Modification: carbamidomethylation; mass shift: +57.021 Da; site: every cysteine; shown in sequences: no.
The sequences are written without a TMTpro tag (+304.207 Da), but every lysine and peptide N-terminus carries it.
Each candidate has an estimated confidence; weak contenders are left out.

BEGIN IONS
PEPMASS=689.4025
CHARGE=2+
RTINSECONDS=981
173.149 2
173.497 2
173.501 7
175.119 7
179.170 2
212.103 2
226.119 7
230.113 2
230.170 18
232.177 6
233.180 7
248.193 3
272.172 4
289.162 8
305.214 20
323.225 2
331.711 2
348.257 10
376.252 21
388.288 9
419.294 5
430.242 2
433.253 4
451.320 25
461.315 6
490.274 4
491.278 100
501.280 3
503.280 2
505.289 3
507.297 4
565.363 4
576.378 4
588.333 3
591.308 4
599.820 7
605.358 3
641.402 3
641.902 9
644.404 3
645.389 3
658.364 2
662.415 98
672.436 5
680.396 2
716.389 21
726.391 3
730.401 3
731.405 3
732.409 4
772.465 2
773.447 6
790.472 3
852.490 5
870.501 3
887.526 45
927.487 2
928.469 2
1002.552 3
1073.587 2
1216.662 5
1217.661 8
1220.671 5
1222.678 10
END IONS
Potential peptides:
1. ADPQPNK | 0.99
Mods: only the fixed ones; Formula: C48[13C]14H102N12[15N]4O18; Theoretical neutral mass: 1376.7909 Da; Precursor error: -0.3 ppm; Explained intensity: 66%; Backbone bonds with an ion: 6 of 6; Neutral mass: 1376.790 Da; Order not shown by the fragments: none
Fragment annotation: 212.10 = int. PN, 226.12 = int. PQ, 305.21 = tag ion, 348.26 = a1, 376.25 = b1, 451.32 = y1, 491.28 = b2, 565.36 = y2, 588.33 = b3, 644.40 = y3-H2O, 645.39 = y3-NH3, 662.42 = y3, 680.40 = p-H2O^2, 716.39 = b4, 772.47 = y4-H2O, 773.45 = y4-NH3, 790.47 = y4, 870.50 = y5-NH3, 887.53 = y5, 927.49 = b6, 1002.55 = y6

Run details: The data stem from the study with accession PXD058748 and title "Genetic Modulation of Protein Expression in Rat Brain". The sample was prepared from Rattus norvegicus. Experimental condition: material: whole brain. The peptides result from digestion with trypsin. How were the spectra acquired? On Orbitrap Fusion, using HCD.